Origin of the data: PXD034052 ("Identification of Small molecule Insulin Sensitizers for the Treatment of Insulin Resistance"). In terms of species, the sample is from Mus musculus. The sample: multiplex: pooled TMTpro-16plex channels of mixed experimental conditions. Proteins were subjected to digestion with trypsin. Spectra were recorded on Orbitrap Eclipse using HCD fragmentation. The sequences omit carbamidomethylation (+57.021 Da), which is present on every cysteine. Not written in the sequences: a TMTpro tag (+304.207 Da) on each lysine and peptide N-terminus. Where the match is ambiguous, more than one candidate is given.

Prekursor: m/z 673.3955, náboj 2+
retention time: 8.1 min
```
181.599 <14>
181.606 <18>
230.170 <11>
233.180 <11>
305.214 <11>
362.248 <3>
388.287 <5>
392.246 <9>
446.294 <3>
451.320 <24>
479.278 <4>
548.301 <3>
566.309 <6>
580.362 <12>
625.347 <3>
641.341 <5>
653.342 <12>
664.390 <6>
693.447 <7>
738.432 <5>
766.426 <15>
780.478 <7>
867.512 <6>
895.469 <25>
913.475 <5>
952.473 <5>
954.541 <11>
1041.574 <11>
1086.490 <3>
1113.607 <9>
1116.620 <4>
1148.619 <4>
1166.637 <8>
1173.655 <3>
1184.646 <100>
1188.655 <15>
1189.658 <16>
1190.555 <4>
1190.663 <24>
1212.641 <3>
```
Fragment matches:
mz,ion
451.32,y1
580.36,y2
693.45,y3
780.48,y4
867.51,y5
954.54,y6
392.25,b1
479.28,b2
566.31,b3
653.34,b4
766.43,b5
895.47,b6
548.30,b3-H2O
625.35,a4
738.43,a5
664.39,p-H2O^2
305.21,intact tag
Plausible peptides:
#1 SSSSLEK: 0.99
PTMs: only the fixed ones
Calculated monoisotopic mass: 1344.7746 Da
Bonds covered: 6 of 6
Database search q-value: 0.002
Termini: one end was not made by the enzyme
Order not shown by the fragments: none